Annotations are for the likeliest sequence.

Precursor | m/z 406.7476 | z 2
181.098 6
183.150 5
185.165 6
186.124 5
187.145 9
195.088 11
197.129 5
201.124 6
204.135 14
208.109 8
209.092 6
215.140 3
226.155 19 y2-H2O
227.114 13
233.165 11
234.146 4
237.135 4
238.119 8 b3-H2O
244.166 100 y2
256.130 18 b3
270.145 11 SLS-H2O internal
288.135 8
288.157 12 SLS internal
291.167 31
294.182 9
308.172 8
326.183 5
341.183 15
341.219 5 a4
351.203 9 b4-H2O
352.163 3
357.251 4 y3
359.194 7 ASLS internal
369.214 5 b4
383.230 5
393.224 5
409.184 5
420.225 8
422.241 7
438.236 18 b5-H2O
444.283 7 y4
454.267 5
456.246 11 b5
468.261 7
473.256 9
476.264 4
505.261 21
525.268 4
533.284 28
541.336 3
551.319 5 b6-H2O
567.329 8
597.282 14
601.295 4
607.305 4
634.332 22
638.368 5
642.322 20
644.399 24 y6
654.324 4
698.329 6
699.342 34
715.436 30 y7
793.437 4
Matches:
1. PASLSIPK - 99%
PTMs: none | Molecular formula: C37H65N9O11 | Calculated mass: 811.4804 Da | Precursor mass error: +0.4 ppm | Share of listed intensity explained: 40% | Bonds covered: 6 of 7 | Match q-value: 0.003 | Organism: Saccharomyces cerevisiae | Measured neutral mass: 811.481 Da | Residues whose order the peaks leave open: P7-K8

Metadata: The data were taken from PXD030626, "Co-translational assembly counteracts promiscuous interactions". Material from Saccharomyces cerevisiae was analysed. enzyme=trypsin. Measurements were performed with Orbitrap Fusion Lumos as the instrument. The software merged each recognised isotope cluster into one peak at charge 1.